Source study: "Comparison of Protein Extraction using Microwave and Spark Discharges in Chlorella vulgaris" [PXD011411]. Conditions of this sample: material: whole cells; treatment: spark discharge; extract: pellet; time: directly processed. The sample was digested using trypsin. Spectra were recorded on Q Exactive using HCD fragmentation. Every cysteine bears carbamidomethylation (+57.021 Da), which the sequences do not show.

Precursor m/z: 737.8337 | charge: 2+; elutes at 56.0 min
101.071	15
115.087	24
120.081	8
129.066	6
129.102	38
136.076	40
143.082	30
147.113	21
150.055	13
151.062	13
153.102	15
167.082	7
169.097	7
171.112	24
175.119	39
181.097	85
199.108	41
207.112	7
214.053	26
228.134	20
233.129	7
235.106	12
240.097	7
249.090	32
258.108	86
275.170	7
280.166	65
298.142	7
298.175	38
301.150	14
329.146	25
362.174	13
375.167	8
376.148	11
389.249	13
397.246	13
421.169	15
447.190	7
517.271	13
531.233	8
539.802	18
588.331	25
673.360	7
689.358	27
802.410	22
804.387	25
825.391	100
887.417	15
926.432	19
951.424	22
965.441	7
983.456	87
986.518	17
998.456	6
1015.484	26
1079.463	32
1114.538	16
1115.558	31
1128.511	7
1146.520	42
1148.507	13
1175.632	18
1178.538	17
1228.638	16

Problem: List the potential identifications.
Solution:
  AADAYGTPSYTAMR, probability 0.99

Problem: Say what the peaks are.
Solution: 115.087 is a2, 136.076 is imm Y, 143.082 is b2, 175.119 is y1, 240.097 is b3-H2O, 258.108 is b3, 301.150 is a4, 329.146 is b4, 421.169 is int(ADAY), 825.391 is y7, 926.432 is y8, 965.441 is y9-H2O, 983.456 is y9, 1128.511 is y10-H2O, 1146.520 is y10

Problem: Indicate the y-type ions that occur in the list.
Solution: y1, y7, y8, y9 and y10.